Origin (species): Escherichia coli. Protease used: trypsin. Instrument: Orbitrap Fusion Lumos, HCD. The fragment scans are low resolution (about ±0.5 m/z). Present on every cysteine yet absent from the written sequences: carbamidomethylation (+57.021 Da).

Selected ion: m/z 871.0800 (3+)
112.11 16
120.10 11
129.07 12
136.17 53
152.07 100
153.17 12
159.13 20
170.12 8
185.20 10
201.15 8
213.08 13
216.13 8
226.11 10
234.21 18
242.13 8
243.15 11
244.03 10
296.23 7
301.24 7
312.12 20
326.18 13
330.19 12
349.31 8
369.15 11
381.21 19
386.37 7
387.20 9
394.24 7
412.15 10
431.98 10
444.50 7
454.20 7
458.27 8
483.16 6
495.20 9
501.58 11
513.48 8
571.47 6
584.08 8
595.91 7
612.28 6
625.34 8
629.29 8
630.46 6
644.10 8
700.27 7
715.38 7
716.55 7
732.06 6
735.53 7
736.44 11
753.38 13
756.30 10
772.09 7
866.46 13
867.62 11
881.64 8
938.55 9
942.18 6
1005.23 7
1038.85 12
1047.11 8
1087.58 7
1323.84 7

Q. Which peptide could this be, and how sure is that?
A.
1. EAWNQANQSGAMGDLTALQMIFSK: confident

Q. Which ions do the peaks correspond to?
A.
| m/z | ion |
|---|---|
| 234.21 | y2 |
| 381.21 | y3 |
| 625.34 | y5 |
| 753.38 | y6 |
| 866.46 | y7 |
| 1323.84 | y12 |
| 201.15 | b2 |
| 387.20 | b3 |
| 629.29 | b5 |
| 700.27 | b6 |
| 129.07 | y1-H2O |
| 216.13 | y2-H2O |
| 735.53 | y6-H2O |
| 736.44 | y6-NH3 |
| 1047.11 | y20-H2O^2 |
| 369.15 | b3-H2O |
| 483.16 | b4-H2O |
| 612.28 | b5-NH3 |
| 120.10 | imm(F) |
| 159.13 | imm(W) |

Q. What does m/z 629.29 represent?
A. m/z 629.29 represents b5, namely the first 5 residues (EAWNQ), charge 1+.

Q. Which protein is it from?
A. Probable protein adenylyltransferase Fic (fic, P20605), residues 168 to 191.

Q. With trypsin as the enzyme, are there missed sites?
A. Zero missed sites.

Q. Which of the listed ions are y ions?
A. y2, y3, y5, y6, y7 and y12.